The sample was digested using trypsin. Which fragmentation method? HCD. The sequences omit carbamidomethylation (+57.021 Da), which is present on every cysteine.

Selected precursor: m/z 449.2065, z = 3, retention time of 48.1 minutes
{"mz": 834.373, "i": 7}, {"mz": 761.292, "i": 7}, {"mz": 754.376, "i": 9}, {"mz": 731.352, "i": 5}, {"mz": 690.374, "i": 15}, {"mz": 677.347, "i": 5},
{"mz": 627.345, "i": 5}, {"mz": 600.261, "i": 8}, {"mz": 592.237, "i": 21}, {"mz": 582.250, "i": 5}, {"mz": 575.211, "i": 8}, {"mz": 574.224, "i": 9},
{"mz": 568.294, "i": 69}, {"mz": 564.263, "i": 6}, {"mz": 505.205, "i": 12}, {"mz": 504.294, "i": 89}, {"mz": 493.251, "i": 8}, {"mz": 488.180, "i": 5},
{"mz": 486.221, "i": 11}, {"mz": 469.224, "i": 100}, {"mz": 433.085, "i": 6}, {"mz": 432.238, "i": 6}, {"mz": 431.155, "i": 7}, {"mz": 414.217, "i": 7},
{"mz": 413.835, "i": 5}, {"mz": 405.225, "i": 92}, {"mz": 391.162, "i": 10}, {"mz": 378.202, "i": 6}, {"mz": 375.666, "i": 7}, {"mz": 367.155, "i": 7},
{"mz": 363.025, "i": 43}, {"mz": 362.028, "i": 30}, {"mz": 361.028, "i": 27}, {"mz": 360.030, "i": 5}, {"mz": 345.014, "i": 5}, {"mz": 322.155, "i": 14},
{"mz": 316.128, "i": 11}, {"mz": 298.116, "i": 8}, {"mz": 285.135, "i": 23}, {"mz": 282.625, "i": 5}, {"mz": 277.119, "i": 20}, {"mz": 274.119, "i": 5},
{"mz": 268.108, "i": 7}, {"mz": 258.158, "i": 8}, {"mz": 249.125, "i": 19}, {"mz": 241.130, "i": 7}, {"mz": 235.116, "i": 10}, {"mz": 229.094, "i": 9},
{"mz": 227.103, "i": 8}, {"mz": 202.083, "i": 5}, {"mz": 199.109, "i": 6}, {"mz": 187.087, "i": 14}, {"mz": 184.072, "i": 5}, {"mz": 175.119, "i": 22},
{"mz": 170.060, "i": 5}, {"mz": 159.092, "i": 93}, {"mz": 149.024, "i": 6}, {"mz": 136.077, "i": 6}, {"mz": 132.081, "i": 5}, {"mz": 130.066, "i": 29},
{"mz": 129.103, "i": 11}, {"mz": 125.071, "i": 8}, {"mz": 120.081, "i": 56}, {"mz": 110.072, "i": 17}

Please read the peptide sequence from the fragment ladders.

Precursor m/z 449.2065 at 3+ works out to 1344.598 Da neutral mass.

y-ion ladder, read starting at the C-terminus, from H2O plus a proton (19.018):
y1 175.119: +156.101 = R
y2 322.155: +147.036 = M(+15.99)
y3 469.224: +147.069 = F
y4 568.294: +99.070 = V
y5 754.376: +186.082 = W
Subtracting the last y ion from MH+: 591.23 = a gap of unknown composition

b ions in order from the N-terminus, measured from a proton (1.007):
b2 277.119: +276.112 = a gap consistent with E + F
b3 391.162: +114.043 = N
b4 505.205: +114.043 = N
b5 592.237: +87.032 = S

That gives <276.112>NNSWVFM(+15.99)R; these steps do not settle the rest.

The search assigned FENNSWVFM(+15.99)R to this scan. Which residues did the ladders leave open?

The gap of 276.112 is FE, calculated 276.111.
Peptide mass: 1344.592 Da (calculated).

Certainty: firm, 99%
Annotation: y3 469.22, W immonium 159.09, y3-CH4SO 405.23, y4-CH4SO 504.29, y4 568.29, F immonium 120.08, y1 175.12, b5 592.24, b2 277.12, a2 249.13, y5-CH4SO 690.37, y2 322.16, b4 505.21, int(NNS) 316.13, y3++ 235.12, b3 391.16, int(NN) 229.09, b5-H2O 574.22, y5 754.38, y2-CH4SO 258.16, int(NNS-H2O) 298.12, b5-NH3 575.21, b6-NH3 761.29, b4-NH3 488.18, int(NS) 202.08, int(NS-H2O) 184.07, int(SW) 274.12